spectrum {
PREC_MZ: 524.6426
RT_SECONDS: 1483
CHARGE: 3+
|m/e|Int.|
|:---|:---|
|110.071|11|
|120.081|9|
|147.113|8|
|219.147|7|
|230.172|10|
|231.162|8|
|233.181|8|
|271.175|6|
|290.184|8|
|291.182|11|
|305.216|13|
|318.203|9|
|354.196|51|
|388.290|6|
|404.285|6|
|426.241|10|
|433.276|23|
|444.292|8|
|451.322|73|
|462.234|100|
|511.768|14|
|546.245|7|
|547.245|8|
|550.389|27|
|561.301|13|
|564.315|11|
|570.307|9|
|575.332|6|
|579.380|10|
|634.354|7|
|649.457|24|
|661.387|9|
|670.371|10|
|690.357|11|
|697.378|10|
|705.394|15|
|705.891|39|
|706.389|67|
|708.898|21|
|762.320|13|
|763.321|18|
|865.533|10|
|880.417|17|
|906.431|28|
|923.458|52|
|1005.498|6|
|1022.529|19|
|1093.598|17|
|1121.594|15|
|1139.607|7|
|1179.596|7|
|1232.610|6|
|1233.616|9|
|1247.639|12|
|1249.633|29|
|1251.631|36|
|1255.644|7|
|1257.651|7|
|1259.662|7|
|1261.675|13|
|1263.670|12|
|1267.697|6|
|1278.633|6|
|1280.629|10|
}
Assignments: 451.322 -> y1 | 550.389 -> y2 | 649.457 -> y3 | 865.533 -> y5 | 231.162 -> b1^2 | 354.196 -> b3^2 | 923.458 -> b5 | 462.234 -> b5^2 | 1022.529 -> b6 | 511.768 -> b6^2 | 1121.594 -> b7 | 561.301 -> b7^2 | 1093.598 -> y7-H2O | 575.332 -> b2-NH3 | 690.357 -> b3-NH3 | 906.431 -> b5-NH3 | 1005.498 -> b6-NH3 | 305.216 -> whole tag
Interpretation: (tmtpro)-RMDTDVVK(tmtpro)
Match confidence: very high
Runners-up: -
Modifications: a TMTpro tag on the N-terminus and a TMTpro tag on K8; Formula: C55[13C]14H120N14[15N]4O20S; Taxon: Homo sapiens; Measured neutral mass: 1570.906 Da

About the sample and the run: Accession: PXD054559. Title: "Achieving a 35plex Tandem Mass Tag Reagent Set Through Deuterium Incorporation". The sample derives from Homo sapiens. Recorded for this sample: material: cells. enzyme=trypsin. The data were collected using HCD fragmentation.